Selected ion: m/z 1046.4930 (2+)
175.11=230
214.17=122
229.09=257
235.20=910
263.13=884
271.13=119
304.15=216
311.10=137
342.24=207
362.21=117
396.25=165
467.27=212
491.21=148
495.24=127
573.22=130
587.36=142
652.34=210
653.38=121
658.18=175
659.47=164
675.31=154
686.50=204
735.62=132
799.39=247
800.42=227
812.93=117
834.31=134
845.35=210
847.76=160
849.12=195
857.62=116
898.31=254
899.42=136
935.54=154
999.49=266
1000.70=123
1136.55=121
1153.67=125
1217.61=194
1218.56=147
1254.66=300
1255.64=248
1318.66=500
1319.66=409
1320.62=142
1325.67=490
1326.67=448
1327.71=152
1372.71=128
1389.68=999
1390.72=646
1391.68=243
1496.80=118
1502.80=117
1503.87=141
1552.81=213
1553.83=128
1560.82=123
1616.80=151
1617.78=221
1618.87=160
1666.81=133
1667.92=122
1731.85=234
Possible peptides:
#1 YVVNGGIATW(diox)TVM(ox)NAYER | high
Formula: C92H138N24O30S; Calculated monoisotopic mass: 2090.9731 Da; Precursor error: -0.8 ppm; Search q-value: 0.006
Explained peaks: 1389.68: y11, 235.20: a2, 263.13: b2, 1390.72: y11 isotope, 1318.66: y10, 1319.66: y10 isotope, 999.49: y8, 898.31: y7, 799.39: y6, 175.11: y1, 304.15: y2, 467.27: y3, 652.34: y5, 686.50: b7-NH3 or y11-H2O^2+, 1217.61: y9, 1616.80: y14, 1218.56: y9 isotope, 899.42: y7 isotope, 573.22: b6-NH3, 1502.80: y12, 362.21: b3

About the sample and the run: Conditions of this sample: organism: Ruminiclostridium cellulolyticum + Desulfovibrio vulgaris + Methanospirillum hungatei + Methanosaeta concilii; strain: H10 + Hildenborough + JF-1 + GP6; material: cells (quad-culture cell pellet); medium: modified VM medium with 10 g/L cellulose. Cleavage enzyme: trypsin. Run on LTQ Orbitrap Elite, fragmented with HCD. Fragment tolerance: 0.5 m/z.